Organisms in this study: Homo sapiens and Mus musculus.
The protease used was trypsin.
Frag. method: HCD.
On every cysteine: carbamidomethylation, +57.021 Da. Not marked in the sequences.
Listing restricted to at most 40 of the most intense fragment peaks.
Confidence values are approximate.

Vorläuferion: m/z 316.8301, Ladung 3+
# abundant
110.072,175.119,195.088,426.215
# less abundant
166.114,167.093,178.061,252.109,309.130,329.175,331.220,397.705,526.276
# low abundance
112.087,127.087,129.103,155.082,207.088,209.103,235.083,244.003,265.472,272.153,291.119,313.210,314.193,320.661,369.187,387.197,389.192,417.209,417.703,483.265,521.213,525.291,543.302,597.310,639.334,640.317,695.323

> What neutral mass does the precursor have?
The calculation (m/z − 1.00728) × 3 returns 947.468 Da.

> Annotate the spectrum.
{"110.072": "H immonium", "112.087": "R-NH3 immonium", "127.087": "a2", "155.082": "b2", "166.114": "y2++", "167.093": "internal GH-CO", "175.119": "y1", "195.088": "internal GH", "252.109": "internal HN", "265.472": "y6+++", "272.153": "y4++", "309.130": "internal GHN", "313.210": "y2-H2O", "314.193": "y2-NH3", "320.661": "y5-NH3++", "329.175": "y5++", "331.220": "y2", "369.187": "internal PDR", "389.192": "y6-NH3++", "397.705": "y6++", "417.209": "y7-H2O++", "417.703": "y7-NH3++", "426.215": "y7++", "525.291": "y4-H2O", "526.276": "y4-NH3", "543.302": "y4", "639.334": "y5-H2O", "640.317": "y5-NH3"}

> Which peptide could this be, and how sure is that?
PGHNPDRR
P(correct): 99%